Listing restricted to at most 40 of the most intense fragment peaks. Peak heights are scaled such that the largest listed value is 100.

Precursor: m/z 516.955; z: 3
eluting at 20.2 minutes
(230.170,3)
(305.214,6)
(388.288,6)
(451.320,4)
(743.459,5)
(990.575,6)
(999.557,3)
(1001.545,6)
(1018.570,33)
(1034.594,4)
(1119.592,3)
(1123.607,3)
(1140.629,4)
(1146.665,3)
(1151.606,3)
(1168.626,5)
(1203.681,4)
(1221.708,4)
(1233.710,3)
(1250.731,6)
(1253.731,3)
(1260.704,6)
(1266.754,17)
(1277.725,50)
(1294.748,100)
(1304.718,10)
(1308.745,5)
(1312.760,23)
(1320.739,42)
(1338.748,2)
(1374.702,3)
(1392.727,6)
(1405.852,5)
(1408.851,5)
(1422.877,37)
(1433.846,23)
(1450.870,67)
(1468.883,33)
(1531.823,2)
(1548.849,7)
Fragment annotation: 451.320 y1 +K(+304.21) | 990.575 y6-H3PO4 | 743.459 b4-H3PO4 | 1548.849 precursor | 305.214 cleaved tag
Possible sequences:
  (+304.21)-RRGS(+79.97)QEK(+304.21) 90%
Formula: C49[13C]14H112N17[15N]4O21P; Source protein: Bcl-2-associated transcription factor 1 (Bclaf1, Q8K019); Measured neutral mass: 1547.843 Da; Order not shown by the fragments: R1-E6

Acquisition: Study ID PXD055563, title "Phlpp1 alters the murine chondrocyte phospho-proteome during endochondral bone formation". organism=Mus musculus. Sample conditions: material: chondrocytes; extract: phosphopeptide enriched (Fe-NTA); fraction: 11. The protein sample was treated with trypsin for digestion. MS/MS acquired on Orbitrap Fusion Lumos.